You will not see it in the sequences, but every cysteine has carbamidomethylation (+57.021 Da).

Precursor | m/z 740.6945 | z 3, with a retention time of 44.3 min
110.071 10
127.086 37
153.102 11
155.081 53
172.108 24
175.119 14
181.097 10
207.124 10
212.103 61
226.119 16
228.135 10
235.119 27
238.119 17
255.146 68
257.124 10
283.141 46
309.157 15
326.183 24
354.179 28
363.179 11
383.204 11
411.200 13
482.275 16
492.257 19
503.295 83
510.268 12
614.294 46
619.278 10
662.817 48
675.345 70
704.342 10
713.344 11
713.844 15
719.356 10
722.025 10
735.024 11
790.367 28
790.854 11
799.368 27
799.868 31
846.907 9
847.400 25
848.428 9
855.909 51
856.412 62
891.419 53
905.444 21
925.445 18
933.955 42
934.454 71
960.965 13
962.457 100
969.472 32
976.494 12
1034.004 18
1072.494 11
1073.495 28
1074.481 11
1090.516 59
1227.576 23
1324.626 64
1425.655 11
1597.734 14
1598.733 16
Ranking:
1. GPGAAGVLGDTPHQATDGDGAVTR 0.99
Molecular formula: C91H146N30O35; Theoretical neutral mass: 2219.0567 Da; Explained intensity: 90%; Cleavages seen: 17 of 23; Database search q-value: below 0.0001; Source protein: Uncharacterized protein (TGME49_313270, S8G2W7); Species: Toxoplasma gondii; Residues whose order the peaks leave open: G1-P2, G9-D10, G18-D19, G20-T23
Assigned peaks: 110.071 [Imm-H] | 127.086 [a2] | 155.081 [b2] | 175.119 [y1] | 207.124 [internal PH-CO] | 212.103 [b3] | 226.119 [internal PGA] | 228.135 [internal AGV] | 235.119 [internal PH] | 255.146 [a4] | 257.124 [internal GAAG] | 283.141 [b4] | 326.183 [a5] | 354.179 [b5] | 363.179 [internal PHQ] | 383.204 [a6] | 411.200 [b6] | 482.275 [a7] | 492.257 [b7-H2O] | 503.295 [y5] | 510.268 [b7] | 614.294 [y12^2+] | 662.817 [y13^2+] | 675.345 [y7] | 704.342 [y14-H2O^2+] | 713.344 [y14^2+] | 713.844 [y14^2+ isotope] | 735.024 [parent-NH3^3+] | 790.367 [y8] | 790.854 [y16-NH3^2+] | 799.368 [y16^2+] | 799.868 [y16^2+ isotope] | 846.907 [y17-H2O^2+] | 847.400 [y17-NH3^2+] | 855.909 [y17^2+] | 856.412 [y17^2+ isotope] | 891.419 [y9] | 905.444 [y18^2+] | 925.445 [y19-NH3^2+] | 933.955 [y19^2+] | 934.454 [y19^2+ isotope] | 960.965 [y20-NH3^2+] | 962.457 [y10] | 969.472 [y20^2+] | 1073.495 [y11-NH3] | 1090.516 [y11] | 1227.576 [y12] | 1324.626 [y13] | 1597.734 [y16] | 1598.733 [y16 isotope]

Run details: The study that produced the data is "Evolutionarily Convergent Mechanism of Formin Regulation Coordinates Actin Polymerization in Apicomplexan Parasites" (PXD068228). The sample derives from Toxoplasma gondii ME49. Sample conditions: strain: ME49; extract: in-gel tryptic digest. The protein sample was treated with trypsin for digestion. The experiment used Orbitrap Eclipse as its mass spectrometer.